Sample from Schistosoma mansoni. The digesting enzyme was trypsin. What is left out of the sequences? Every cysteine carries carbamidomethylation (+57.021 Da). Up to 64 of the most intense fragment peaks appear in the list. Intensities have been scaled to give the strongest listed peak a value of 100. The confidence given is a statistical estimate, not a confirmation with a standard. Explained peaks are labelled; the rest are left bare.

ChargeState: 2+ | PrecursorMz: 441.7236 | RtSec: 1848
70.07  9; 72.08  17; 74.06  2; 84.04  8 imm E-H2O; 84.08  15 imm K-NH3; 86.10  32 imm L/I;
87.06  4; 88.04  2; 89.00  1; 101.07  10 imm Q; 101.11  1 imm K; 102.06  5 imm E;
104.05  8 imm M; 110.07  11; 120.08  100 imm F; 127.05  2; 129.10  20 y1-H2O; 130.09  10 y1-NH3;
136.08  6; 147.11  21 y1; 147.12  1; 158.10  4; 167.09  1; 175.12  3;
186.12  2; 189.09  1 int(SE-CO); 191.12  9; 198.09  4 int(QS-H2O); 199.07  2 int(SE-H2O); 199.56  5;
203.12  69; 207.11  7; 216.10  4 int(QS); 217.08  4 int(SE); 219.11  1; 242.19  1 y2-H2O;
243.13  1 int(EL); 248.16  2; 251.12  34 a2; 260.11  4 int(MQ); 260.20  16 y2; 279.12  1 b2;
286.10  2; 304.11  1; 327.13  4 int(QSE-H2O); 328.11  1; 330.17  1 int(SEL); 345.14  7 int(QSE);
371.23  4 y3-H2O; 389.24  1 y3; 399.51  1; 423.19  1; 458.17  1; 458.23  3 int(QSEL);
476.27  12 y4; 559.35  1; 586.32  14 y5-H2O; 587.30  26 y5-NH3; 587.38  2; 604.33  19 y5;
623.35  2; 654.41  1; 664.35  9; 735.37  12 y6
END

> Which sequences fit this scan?
FMQSELK
Confidence in the match: confident, 99%

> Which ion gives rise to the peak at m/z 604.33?
The peak at m/z 604.33 is assigned to y5, which represents the last 5 residues (QSELK), charge 1+.

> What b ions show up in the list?
b2.